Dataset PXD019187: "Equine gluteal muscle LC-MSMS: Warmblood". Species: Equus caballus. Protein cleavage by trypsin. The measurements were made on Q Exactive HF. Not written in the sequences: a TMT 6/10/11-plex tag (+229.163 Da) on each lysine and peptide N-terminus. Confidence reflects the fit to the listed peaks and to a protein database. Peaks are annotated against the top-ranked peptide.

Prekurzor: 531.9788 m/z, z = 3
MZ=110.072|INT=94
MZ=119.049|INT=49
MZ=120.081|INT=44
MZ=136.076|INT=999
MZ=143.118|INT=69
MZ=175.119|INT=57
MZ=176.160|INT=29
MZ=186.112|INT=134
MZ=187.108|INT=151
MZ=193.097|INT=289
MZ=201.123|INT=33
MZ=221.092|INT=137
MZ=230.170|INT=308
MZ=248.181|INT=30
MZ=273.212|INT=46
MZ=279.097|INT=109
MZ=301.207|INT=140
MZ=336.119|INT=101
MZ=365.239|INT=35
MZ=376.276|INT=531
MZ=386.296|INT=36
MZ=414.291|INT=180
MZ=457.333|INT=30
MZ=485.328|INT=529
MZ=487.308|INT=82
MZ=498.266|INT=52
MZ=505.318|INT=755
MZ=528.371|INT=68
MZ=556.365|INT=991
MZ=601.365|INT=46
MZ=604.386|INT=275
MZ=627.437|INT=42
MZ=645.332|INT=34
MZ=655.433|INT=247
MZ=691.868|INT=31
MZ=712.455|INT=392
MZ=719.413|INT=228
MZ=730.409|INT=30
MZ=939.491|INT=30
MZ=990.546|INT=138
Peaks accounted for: imm(Y) = 136.08 | int. GY-CO = 193.10 | int. GY = 221.09 | cleaved tag = 230.17 | a1 = 273.21 | int. YD = 279.10 | b1 = 301.21 | int. GYD = 336.12 | y1 = 376.28 | a2 = 386.30 | b2 = 414.29 | a3 = 457.33 | b3 = 485.33 | y2-H2O = 487.31 | y2 = 505.32 | a4 = 528.37 | b4 = 556.37 | y3 = 604.39 | a5 = 627.44 | b5 = 655.43 | b6 = 712.46 | y4 = 719.41 | y6 = 939.49 | b8 = 990.55
Best candidate: ALAAVGYDVEK, probability 0.99
Modifications: only the fixed ones
Elemental formula: C67[13C]8H122N14[15N]2O21
Calculated monoisotopic mass: 1592.9180 Da
Intensity explained: 88%
Bonds covered: 10 of 10
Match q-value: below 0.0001
Organism: Equus caballus
Neutral mass: 1592.915 Da